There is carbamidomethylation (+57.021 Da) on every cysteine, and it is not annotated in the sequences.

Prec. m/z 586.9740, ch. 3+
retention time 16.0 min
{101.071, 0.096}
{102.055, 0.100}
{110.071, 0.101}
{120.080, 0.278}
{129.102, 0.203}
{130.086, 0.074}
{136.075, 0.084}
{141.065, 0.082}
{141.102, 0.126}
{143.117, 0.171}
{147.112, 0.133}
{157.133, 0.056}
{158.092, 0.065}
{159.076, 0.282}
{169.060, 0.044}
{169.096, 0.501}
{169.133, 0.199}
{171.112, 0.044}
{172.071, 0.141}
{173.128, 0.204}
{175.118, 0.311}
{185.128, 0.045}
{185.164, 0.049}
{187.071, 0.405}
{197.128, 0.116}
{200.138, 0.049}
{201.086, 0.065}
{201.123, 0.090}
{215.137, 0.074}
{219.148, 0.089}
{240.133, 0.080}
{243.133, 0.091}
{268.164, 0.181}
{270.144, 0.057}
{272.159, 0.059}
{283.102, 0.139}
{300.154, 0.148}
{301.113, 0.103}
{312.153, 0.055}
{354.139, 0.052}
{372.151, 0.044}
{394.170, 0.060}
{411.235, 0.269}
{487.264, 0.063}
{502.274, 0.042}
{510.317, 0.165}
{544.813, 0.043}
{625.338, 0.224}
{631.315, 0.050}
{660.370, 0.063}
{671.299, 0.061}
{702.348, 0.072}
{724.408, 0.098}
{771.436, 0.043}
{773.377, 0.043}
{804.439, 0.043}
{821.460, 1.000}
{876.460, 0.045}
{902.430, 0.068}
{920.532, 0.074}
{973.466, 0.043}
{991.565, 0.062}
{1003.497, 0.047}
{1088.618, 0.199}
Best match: DALEGNAPAVPVDVVHR, probability 0.99
Mods: none
Formula: C76H123N23O25
Mass error: -3.3 ppm
Explained intensity: 73%
Backbone bonds with an ion: 10 of 16
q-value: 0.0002
Measured neutral mass: 1757.900 Da
Residues the ladder does not order: D1-A2, E4-A7, V14-H16
Fragment ions:
{101.071, 0.096} [unassigned]
{102.055, 0.100} [imm(E)]
{110.071, 0.101} [imm(H)]
{120.080, 0.278} [unassigned]
{129.102, 0.203} [unassigned]
{130.086, 0.074} [unassigned]
{136.075, 0.084} [unassigned]
{141.065, 0.082} [unassigned]
{141.102, 0.126} [int AP-CO]
{143.117, 0.171} [int AV-CO]
{147.112, 0.133} [unassigned]
{157.133, 0.056} [int AL-CO]
{158.092, 0.065} [y1-NH3+]
{159.076, 0.282} [a2+]
{169.060, 0.044} [b2-H2O+]
{169.096, 0.501} [int AP]
{169.133, 0.199} [int VP-CO]
{171.112, 0.044} [int AV]
{172.071, 0.141} [int GN]
{173.128, 0.204} [unassigned]
{175.118, 0.311} [y1+]
{185.128, 0.045} [int AL]
{185.164, 0.049} [unassigned]
{187.071, 0.405} [b2+]
{197.128, 0.116} [int VP]
{200.138, 0.049} [unassigned]
{201.086, 0.065} [unassigned]
{201.123, 0.090} [unassigned]
{215.137, 0.074} [int LE-CO]
{219.148, 0.089} [unassigned]
{240.133, 0.080} [int APA]
{243.133, 0.091} [int LE]
{268.164, 0.181} [int PAV]
{270.144, 0.057} [unassigned]
{272.159, 0.059} [a3+]
{283.102, 0.139} [int EGN-H2O]
{300.154, 0.148} [b3+]
{301.113, 0.103} [int EGN]
{312.153, 0.055} [int PVD]
{354.139, 0.052} [unassigned]
{372.151, 0.044} [int EGNA]
{394.170, 0.060} [unassigned]
{411.235, 0.269} [y7++]
{487.264, 0.063} [unassigned]
{502.274, 0.042} [unassigned]
{510.317, 0.165} [y4+]
{544.813, 0.043} [y10++]
{625.338, 0.224} [y5+]
{631.315, 0.050} [unassigned]
{660.370, 0.063} [unassigned]
{671.299, 0.061} [b7+]
{702.348, 0.072} [unassigned]
{724.408, 0.098} [y6+]
{771.436, 0.043} [unassigned]
{773.377, 0.043} [unassigned]
{804.439, 0.043} [y7-NH3+]
{821.460, 1.000} [y7+]
{876.460, 0.045} [unassigned]
{902.430, 0.068} [unassigned]
{920.532, 0.074} [y8+]
{973.466, 0.043} [unassigned]
{991.565, 0.062} [y9+]
{1003.497, 0.047} [unassigned]
{1088.618, 0.199} [y10+]

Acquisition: Peptides were produced with trypsin as the protease. Peptides were fragmented with HCD and the spectra were recorded on Q Exactive HF.